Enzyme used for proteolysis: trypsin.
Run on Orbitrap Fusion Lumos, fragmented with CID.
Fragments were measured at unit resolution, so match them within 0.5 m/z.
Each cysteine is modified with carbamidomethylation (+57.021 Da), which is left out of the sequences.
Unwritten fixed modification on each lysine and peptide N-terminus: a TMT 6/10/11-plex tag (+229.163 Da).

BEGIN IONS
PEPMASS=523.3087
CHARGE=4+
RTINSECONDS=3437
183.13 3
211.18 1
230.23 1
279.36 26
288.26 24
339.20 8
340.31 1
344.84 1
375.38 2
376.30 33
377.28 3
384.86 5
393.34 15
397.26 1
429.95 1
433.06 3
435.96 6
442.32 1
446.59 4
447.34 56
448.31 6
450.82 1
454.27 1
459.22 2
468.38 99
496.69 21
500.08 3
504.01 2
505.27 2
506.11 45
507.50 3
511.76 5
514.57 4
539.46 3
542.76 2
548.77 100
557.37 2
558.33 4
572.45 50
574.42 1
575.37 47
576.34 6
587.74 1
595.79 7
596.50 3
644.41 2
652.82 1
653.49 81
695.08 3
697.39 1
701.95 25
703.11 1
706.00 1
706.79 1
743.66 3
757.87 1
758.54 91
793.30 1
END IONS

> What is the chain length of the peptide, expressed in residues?
15 residues in total.

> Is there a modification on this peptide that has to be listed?
No, nothing to report.

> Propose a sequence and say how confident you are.
RPLHDSAALDPLQAK
ID confidence: 99%

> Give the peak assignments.
- y3++, 288.26
- y1, 376.30
- y1 isotope, 377.28
- y5++, 393.34
- y2, 447.34
- y2 isotope, 448.31
- b6++ or b11+++, 468.38
- b12+++, 506.11
- y7++, 507.50
- b8++, 539.46
- b13+++, 548.77
- y3-NH3, 558.33
- b14+++, 572.45
- y3, 575.37
- y3 isotope, 576.34
- b9++, 595.79
- b3, 596.50
- b10++, 653.49
- b11++, 701.95
- b12++, 758.54

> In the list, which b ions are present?
b3, b8, b9, b10, b11, b12, b13 and b14.

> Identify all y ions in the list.
y1, y2, y3, y5 and y7.